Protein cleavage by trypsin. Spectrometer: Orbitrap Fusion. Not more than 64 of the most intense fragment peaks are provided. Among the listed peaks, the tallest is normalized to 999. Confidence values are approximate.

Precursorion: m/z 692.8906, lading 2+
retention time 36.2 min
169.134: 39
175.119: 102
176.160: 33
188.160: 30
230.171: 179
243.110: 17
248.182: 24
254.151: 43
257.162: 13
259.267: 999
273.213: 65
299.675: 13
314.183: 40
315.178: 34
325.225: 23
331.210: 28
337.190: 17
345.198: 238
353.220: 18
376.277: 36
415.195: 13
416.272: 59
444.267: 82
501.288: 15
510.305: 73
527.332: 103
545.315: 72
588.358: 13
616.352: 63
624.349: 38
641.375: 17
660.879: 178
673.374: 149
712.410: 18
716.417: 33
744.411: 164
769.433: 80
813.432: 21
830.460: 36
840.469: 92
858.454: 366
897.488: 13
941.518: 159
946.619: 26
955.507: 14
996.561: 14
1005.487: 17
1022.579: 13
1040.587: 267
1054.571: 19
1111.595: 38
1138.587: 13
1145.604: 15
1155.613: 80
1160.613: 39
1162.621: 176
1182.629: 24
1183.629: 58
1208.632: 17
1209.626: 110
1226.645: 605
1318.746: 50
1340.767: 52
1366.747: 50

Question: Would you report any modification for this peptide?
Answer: Yes. Modification(s): a TMT 6/10/11-plex tag on the N-terminus and deamidation on N1.

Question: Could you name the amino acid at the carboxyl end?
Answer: Arginine, i.e. R.

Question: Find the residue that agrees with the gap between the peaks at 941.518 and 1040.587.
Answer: The gap amounts to 99.069; the matching residue is valine (V) at residue mass 99.068.

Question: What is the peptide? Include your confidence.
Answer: [TMT6plex]-N[Deamidated]VTAGANPVGVR (0.99)

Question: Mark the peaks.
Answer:
y1+	175.12
cleaved tag	230.17
int GAN	243.11
int PVG	254.15
y2-NH3+	257.16
y3-NH3+	314.18
y3+	331.21
b1+	345.20
int PVGV	353.22
a2+	416.27
b2+	444.27
y5-NH3+	510.31
y5+	527.33
b3+	545.32
a4+	588.36
b4+	616.35
y6-NH3+	624.35
y6+	641.38
b5+	673.37
y7+	712.41
a6+	716.42
b6+	744.41
y8+	769.43
a7+	830.46
y9+	840.47
b7+	858.45
y10+	941.52
b8+	955.51
y11-H2O+	1022.58
y11+	1040.59
b9+	1054.57
b10+	1111.60

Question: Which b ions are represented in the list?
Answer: b1, b2, b3, b4, b5, b6, b7, b8, b9 and b10.

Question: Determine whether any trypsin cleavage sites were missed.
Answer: No site was missed.

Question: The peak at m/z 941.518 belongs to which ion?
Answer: It is y10+ at m/z 941.518: the last 10 residues (TAGANPVGVR), charge 1+.